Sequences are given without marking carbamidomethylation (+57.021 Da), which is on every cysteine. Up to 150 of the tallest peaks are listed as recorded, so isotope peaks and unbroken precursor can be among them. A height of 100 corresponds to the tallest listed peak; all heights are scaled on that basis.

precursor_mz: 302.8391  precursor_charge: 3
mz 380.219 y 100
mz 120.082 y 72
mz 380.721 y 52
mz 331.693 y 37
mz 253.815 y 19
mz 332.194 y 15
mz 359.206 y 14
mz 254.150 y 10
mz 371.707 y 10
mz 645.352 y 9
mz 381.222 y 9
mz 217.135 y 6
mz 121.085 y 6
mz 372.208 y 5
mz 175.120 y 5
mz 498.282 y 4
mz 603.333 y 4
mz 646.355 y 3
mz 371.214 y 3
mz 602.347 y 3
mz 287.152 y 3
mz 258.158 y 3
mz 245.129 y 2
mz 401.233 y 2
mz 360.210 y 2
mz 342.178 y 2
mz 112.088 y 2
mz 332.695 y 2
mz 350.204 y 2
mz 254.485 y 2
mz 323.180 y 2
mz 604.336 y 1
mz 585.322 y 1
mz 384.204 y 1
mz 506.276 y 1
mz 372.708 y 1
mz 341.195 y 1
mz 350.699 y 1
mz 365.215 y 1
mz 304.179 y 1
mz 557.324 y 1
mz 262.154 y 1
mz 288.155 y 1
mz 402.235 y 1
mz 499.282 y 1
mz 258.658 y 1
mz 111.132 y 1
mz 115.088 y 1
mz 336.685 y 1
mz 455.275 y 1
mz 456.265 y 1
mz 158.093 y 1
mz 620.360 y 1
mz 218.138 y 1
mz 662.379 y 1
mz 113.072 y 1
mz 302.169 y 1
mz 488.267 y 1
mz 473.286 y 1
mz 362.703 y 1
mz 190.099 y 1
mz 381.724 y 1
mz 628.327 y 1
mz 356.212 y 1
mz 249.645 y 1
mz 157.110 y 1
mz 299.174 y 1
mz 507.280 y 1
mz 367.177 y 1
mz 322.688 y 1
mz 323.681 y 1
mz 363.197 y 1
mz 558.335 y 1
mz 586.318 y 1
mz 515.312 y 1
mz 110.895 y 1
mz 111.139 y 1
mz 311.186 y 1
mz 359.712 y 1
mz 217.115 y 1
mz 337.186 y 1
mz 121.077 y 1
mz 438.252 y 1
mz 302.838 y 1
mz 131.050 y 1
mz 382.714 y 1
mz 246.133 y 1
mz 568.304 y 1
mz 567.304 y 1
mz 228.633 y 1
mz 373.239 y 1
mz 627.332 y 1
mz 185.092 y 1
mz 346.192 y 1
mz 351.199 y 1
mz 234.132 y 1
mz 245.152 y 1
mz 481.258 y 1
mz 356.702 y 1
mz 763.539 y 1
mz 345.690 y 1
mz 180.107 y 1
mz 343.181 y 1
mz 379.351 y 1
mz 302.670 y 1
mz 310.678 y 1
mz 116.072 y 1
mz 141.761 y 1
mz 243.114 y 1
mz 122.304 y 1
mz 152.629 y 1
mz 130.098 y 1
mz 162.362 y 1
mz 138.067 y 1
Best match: FPFRPSR
Assignment confidence: very high, 99%
Share of listed intensity explained: 92%
Backbone bonds with an ion: 6 of 6
From protein: F-box only protein 7 (FBXO7, Q9Y3I1)
Position in protein: 505-511
Organism: Homo sapiens
Fragment annotation:
  380.219 y6^2
  120.082 imm. F
  380.721 y6^2 13C
  331.693 y5^2
  253.815 y6^3
  332.194 y5^2 13C
  359.206 y3
  254.150 y6^3 13C
  371.707 y6-NH3^2
  645.352 b5
  381.222 y6^2 13C2
  217.135 a2
  121.085 imm. F 13C
  372.208 y6-NH3^2 13C
  175.120 y1
  498.282 y4-NH3
  646.355 b5 13C
  371.214 y6-H2O^2
  258.158 y4^2
  245.129 b2
  401.233 int(PFR)
  360.210 y3 13C
  342.178 y3-NH3
  112.088 imm. R-NH3
  332.695 y5^2 13C2
  254.485 y6^3 13C2
  323.180 b5^2
  585.322 int(PFRPS)
  372.708 y6-NH3^2 13C2
  341.195 y3-H2O
  304.179 int(FR)
  262.154 y2
  402.235 int(PFR) 13C
  499.282 y4-NH3 13C
  258.658 y4^2 13C
  158.093 y1-NH3
  218.138 a2 13C
  662.379 y5
  488.267 int(FRPS)
  381.724 y6^2 13C3
  628.327 b5-NH3
  249.645 y4-NH3^2
  157.110 y1-H2O
  322.688 y5-H2O^2
  323.681 b5^2 13C
  515.312 y4
  302.838 prec^3
  246.133 b2 13C
  185.092 int(PS)
  180.107 y3^2
  343.181 y3-NH3 13C

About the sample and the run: The sample material stems from Homo sapiens. Enzyme used for proteolysis: trypsin. Fragmentation was done with HCD.